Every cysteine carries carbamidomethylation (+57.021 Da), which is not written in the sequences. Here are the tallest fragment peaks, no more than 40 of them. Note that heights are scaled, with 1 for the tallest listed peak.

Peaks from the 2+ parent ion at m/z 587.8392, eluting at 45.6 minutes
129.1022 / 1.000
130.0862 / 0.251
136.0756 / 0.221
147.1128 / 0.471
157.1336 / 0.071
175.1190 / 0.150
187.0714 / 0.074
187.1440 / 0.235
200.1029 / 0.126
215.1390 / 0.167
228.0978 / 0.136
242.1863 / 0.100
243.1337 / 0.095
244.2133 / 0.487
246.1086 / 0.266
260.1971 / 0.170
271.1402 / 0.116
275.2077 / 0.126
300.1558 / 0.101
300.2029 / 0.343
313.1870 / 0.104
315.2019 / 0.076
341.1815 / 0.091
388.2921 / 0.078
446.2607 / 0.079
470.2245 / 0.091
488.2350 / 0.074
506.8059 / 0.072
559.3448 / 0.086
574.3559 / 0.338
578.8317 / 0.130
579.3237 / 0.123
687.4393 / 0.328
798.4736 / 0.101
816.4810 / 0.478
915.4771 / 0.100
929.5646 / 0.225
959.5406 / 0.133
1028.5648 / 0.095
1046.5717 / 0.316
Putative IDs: {"SGTLEIGELKK": 0.99}
Mods: none; Monoisotopic mass: 1173.6605 Da; Intensity explained: 67%; Observed mass: 1173.664 Da; Residues whose order the peaks leave open: S1-T3, G7-E8
Peaks accounted for: 129.10 y1-H2O, 816.48 y7, 147.11 y1, 574.36 y5, 687.44 y6, 246.11 b3, 130.09 y1-NH3, 187.14 internal TL-CO, 929.56 y8, 215.14 internal TL, 228.10 b3-H2O, 578.83 parent-H2O^2, 275.21 y2, 579.32 parent-NH3^2, 798.47 y7-H2O, 300.16 internal EIG, 242.19 internal LK, 243.13 internal LE, 1028.56 b10, 470.22 b5-H2O, 341.18 b4-H2O, 388.29 y3, 488.24 b5, 187.07 internal GE, 506.81 y9-H2O^2

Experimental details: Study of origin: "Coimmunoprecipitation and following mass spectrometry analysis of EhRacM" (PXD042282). organism=Entamoeba histolytica HM-1:IMSS. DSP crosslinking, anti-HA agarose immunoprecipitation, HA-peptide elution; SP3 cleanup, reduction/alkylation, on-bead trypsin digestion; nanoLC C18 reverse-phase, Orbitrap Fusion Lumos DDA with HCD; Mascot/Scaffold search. Experimental condition: strain: HM-1:IMSS; material: trophozoites; genotype: empty vector (pEhEx-HA mock); treatment: DSP crosslinking; medium: BIS medium; extract: anti-HA co-immunoprecipitation eluate. The digest was prepared with trypsin. Data acquired on Orbitrap Fusion Lumos.